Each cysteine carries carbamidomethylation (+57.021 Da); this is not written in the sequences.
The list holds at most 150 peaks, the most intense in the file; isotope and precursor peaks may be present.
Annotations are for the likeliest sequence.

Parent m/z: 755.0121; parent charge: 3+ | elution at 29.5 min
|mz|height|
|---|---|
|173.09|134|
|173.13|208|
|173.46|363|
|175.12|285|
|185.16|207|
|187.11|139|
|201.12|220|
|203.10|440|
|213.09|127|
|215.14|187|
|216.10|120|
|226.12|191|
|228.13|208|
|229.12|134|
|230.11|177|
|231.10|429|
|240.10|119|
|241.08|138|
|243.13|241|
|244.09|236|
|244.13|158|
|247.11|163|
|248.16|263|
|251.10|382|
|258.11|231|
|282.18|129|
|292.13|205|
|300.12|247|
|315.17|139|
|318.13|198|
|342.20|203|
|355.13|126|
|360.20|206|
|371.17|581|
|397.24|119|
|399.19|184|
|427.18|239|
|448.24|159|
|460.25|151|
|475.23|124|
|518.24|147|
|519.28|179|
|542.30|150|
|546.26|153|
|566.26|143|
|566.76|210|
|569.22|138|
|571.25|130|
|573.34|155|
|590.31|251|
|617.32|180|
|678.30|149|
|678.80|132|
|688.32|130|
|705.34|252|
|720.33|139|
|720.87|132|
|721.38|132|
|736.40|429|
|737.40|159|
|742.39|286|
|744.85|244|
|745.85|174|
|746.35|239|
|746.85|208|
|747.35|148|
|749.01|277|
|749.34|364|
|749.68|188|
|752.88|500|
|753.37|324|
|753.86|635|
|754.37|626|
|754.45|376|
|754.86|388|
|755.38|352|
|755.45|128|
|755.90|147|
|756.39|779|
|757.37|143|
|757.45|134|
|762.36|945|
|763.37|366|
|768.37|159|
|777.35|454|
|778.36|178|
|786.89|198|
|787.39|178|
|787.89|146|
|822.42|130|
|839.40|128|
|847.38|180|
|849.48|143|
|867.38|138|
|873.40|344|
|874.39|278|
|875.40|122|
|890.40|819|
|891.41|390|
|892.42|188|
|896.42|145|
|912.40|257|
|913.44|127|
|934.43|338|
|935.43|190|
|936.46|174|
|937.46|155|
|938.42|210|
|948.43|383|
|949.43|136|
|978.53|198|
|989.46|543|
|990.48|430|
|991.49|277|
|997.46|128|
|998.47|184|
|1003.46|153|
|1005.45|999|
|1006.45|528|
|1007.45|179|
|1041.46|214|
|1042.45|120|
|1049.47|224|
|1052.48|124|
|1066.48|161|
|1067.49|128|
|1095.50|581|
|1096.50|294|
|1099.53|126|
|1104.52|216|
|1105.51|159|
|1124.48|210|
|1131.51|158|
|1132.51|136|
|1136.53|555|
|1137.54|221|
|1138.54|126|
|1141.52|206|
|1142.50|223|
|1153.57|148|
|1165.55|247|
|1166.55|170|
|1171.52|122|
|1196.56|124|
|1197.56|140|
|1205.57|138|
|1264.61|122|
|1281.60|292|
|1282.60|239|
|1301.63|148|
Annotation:
248.16 → y2+
448.24 → y4+
519.28 → y5+
590.31 → y6+
705.34 → y7+
762.36 → y8+
1005.45 → y10+
1104.52 → y11+
1205.57 → y12+
896.42 → y17++
1003.46 → y19++
258.11 → b2+
688.32 → y7-NH3+
873.40 → y9-NH3+
240.10 → b2-H2O+
241.08 → b2-NH3+
355.13 → b3-H2O+
569.22 → b5-H2O+
399.19 → b7-NH3++
912.40 → b8-NH3+
1141.52 → b10-H2O+
1142.50 → b10-NH3+
571.25 → b10-H2O++
678.30 → b12-H2O++
230.11 → a2+
749.01 → p-H2O+++
244.09 → int(GDA)
678.80 → b12-H2O++ isotope
749.34 → p-H2O+++ isotope
749.68 → p-H2O+++ 2nd isotope
763.37 → y8+ isotope
874.39 → y9-NH3+ isotope
875.40 → y9-NH3+ 2nd isotope
1006.45 → y10+ isotope
1007.45 → y10+ 2nd isotope
1105.51 → y11+ isotope
Ranked matches:
  QEDVDKVDETVDQGDAAAETK (very strong, 99%)
Mods: none; Formula: C91H147N25O42; Precursor mass error: +0.4 ppm; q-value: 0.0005; Specificity: one end was not made by the enzyme; Residues the ladder does not order: Q1-E2, D3-V4, D5-E9, D12-Q13, A18-E19, T20-K21

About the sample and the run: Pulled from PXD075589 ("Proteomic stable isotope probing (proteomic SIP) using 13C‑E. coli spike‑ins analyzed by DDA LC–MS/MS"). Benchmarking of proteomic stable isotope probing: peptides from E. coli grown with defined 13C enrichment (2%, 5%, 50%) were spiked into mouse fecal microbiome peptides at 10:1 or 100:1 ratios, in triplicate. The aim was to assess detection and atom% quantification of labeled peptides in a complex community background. Conditions of this sample: organism: mouse gut microbiome with Escherichia coli spike-in; material: feces peptides spiked with E. coli peptides; treatment: 13C-labeled E. coli peptide spike-in; dose: 2 atom% 13C. The sample was digested using trypsin. Run on Orbitrap Fusion, fragmented with HCD.